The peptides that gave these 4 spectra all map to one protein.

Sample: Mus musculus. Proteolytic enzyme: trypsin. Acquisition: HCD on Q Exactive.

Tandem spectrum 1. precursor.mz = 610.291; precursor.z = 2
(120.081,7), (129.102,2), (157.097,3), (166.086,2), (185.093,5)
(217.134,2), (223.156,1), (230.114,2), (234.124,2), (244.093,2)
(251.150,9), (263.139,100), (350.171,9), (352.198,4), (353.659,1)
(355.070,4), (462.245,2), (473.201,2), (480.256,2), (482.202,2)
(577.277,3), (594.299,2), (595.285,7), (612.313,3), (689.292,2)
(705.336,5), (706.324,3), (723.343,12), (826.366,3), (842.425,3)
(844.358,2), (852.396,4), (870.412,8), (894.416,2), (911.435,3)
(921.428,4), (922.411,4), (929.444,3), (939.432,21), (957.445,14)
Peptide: LHTQDQFSPF
ID confidence: very strong, 99%
Peak identities: [(263.139, "y2"), (939.432, "b8-H2O"), (957.445, "b8"), (723.343, "b6"), (251.150, "b2"), (350.171, "y3"), (870.412, "b7"), (595.285, "b5"), (120.081, "F immonium"), (705.336, "b6-H2O"), (185.093, "internal SP"), (352.198, "b3"), (852.396, "b7-H2O"), (577.277, "b5-H2O"), (929.444, "a8"), (157.097, "internal SP-CO"), (166.086, "y1"), (480.256, "b4"), (482.202, "internal HTQD"), (230.114, "internal TQ"), (473.201, "internal TQDQ"), (244.093, "internal QD"), (462.245, "b4-H2O"), (353.659, "b6-NH3++"), (223.156, "a2")]

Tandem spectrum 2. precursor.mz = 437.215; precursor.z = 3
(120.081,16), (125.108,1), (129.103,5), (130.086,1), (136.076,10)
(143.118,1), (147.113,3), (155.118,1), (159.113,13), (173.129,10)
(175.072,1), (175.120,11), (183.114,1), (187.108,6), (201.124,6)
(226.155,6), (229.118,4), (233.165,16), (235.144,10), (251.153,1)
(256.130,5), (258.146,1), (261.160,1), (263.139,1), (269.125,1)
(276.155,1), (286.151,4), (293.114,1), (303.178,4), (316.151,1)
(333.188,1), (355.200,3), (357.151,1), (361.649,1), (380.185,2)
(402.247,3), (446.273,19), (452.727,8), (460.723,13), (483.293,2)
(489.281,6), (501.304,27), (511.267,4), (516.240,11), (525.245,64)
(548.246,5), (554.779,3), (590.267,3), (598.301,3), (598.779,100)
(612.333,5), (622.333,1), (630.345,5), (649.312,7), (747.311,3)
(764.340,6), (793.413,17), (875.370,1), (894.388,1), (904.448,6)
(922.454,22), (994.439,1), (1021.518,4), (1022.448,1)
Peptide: LFERDC(cam)SVQR
ID confidence: very strong, 99%
Peak identities: [(598.779, "y9++"), (525.245, "y8++"), (120.081, "F immonium"), (233.165, "a2"), (460.723, "y7++"), (159.113, "internal SV-CO"), (516.240, "y8-H2O++"), (175.120, "y1"), (649.312, "y5"), (764.340, "y6"), (187.108, "internal SV"), (489.281, "y4"), (548.246, "internal FERD"), (303.178, "y2"), (286.151, "y2-NH3"), (590.267, "y9-NH3++"), (402.247, "y3"), (747.311, "y6-NH3"), (261.160, "b2"), (316.151, "y5-H2O++")]

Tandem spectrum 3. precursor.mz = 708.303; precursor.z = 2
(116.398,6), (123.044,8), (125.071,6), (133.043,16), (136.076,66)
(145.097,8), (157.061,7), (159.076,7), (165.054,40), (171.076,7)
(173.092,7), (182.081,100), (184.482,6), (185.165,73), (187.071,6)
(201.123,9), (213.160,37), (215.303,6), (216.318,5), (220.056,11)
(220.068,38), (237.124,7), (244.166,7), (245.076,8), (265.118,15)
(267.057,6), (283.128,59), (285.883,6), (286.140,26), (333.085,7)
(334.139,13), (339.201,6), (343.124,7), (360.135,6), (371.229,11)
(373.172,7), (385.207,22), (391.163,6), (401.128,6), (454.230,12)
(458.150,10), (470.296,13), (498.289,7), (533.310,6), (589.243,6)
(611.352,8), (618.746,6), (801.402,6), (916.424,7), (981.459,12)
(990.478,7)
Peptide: VLGDLSSEDGC(cam)TY
ID confidence: very strong, 99%
Peak identities: [(182.081, "y1"), (185.165, "a2"), (136.076, "Y immonium"), (283.128, "y2"), (213.160, "b2"), (286.140, "internal LGD"), (385.207, "b4"), (133.043, "C(cam) immonium"), (265.118, "y2-H2O"), (470.296, "a5"), (201.123, "internal LS"), (245.076, "internal ED"), (498.289, "b5"), (373.172, "internal GDLS"), (916.424, "b9"), (333.085, "internal DGC(cam)"), (801.402, "b8")]

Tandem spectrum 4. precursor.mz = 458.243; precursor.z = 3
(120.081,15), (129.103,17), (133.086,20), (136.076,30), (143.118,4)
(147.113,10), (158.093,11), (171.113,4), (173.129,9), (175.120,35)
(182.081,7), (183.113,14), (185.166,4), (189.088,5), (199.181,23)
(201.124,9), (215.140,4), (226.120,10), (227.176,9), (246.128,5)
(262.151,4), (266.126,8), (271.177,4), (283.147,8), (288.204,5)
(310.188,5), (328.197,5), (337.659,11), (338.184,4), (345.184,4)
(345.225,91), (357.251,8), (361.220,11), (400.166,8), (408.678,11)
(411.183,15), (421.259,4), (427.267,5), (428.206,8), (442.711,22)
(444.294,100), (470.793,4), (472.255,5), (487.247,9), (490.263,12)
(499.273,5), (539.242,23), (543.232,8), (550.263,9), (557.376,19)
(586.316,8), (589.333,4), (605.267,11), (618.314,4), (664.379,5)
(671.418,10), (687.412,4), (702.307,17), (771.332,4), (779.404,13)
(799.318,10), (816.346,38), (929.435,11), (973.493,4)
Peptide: C(cam)LHQYNIVGLR
ID confidence: very strong, 99%
Peak identities: [(444.294, "y4"), (345.225, "y3"), (816.346, "b6"), (175.120, "y1"), (136.076, "Y immonium"), (539.242, "b4"), (557.376, "y5"), (702.307, "b5"), (411.183, "b3"), (929.435, "b7"), (408.678, "b6++"), (158.093, "y1-NH3"), (671.418, "y6"), (799.318, "b6-NH3"), (266.126, "internal HQ"), (400.166, "b6-NH3++"), (543.232, "internal HQYN"), (246.128, "a2"), (427.267, "y4-NH3"), (288.204, "y2"), (328.197, "y3-NH3"), (143.118, "internal GL-CO"), (271.177, "y2-NH3"), (171.113, "internal GL")]

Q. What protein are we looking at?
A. Methylcrotonoyl-CoA carboxylase subunit alpha, mitochondrial (Mccc1, Q99MR8).

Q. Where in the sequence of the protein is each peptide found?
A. LFERDCSVQR (267-276), CLHQYNIVGLR (450-460), LHTQDQFSPF (524-533), VLGDLSSEDGCTY (581-593).

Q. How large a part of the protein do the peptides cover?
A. The peptides cover 44 of the 717 residues, i.e. 6%.